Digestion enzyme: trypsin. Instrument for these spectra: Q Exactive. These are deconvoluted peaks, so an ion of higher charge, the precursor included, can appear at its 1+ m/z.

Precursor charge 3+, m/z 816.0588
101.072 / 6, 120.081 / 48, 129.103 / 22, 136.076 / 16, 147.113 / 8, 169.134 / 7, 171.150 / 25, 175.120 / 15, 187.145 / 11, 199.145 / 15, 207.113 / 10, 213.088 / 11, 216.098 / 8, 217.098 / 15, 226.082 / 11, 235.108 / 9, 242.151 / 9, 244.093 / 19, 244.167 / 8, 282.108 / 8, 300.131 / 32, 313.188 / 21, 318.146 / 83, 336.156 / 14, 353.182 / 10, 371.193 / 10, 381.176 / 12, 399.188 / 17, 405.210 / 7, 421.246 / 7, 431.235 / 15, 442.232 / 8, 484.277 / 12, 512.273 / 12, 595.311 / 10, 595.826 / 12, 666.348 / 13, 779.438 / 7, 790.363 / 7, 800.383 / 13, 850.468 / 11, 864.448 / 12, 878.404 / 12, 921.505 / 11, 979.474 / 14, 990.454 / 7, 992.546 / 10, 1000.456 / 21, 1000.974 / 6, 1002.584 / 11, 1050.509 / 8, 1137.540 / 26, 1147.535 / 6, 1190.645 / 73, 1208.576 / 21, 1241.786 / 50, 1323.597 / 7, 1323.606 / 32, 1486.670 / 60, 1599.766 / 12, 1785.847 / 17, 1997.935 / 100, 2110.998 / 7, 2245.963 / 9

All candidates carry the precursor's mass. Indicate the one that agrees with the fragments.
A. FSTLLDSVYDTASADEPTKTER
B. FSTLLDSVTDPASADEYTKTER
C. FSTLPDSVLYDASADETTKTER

Chosen: C (FSTLPDSVLYDASADETTKTER). Match counts for b and y ions: 6 for A, 6 for B and 16 for C.

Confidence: high
Ion assignments:
- 1997.94: y18
- 318.15: b3-H2O
- 1486.67: y13
- 120.08: imm(F)
- 1323.61: y12
- 1137.54: y10
- 1208.58: y11
- 399.19: int PDSV
- 1785.85: y16
- 136.08: imm(Y)
- 217.10: b2-H2O
- 175.12: y1
- 431.24: b4-H2O
- 336.16: b3
- 979.47: y8
- 800.38: y14^2
- 864.45: y7
- 1599.77: y14
- 512.27: int PDSVL
- 213.09: int PD
- 207.11: a2
- 235.11: b2
- 1050.51: y9
- 2111.00: y19
- 405.21: y3